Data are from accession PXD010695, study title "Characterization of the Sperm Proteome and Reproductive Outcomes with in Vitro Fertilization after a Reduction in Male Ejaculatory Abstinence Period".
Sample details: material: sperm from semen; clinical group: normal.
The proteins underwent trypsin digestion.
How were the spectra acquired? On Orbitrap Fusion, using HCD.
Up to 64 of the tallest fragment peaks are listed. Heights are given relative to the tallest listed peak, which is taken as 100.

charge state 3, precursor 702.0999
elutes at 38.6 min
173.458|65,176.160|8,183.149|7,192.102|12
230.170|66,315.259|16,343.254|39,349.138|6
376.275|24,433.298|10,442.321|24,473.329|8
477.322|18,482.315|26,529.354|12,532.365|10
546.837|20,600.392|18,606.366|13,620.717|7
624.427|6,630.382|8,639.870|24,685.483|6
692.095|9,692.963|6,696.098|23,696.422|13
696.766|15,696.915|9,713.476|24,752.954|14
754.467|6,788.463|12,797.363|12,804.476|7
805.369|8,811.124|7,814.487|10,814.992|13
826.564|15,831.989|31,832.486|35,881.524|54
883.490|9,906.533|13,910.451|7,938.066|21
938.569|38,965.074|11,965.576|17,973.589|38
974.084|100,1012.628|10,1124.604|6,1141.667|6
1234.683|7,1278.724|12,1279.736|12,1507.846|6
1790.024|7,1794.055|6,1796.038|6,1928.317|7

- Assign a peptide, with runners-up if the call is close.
  (tmt)-LVSALIGEEK(tmt)ETK(tmt)
Assignment confidence: near certain

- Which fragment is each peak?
  230.170 → whole tag
881.524 → y12 2+
343.254 → b1
832.486 → y11 2+ 13C
831.989 → y11 2+
482.315 → y4 2+
713.476 → b5
376.275 → y1
442.321 → b2
639.870 → y7 2+
696.098 → p-H2O 3+
546.837 → y5 2+
600.392 → b4
477.322 → y2
315.259 → a1
826.564 → b6
752.954 → y9 2+
606.366 → y3
814.992 → b11 2+ 13C
1279.736 → y7 13C
529.354 → b3
1278.724 → y7
788.463 → y10 2+
814.487 → b11 2+
1012.628 → b8
1141.667 → b9
685.483 → a5

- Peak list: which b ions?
  b1, b2, b3, b4, b5, b6, b8, b9 and b11.

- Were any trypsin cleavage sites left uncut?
  Number missed: 1, directly after K10.

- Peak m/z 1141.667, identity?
  At m/z 1141.667: b9, corresponding to the first 9 residues (LVSALIGEE), charge 1+.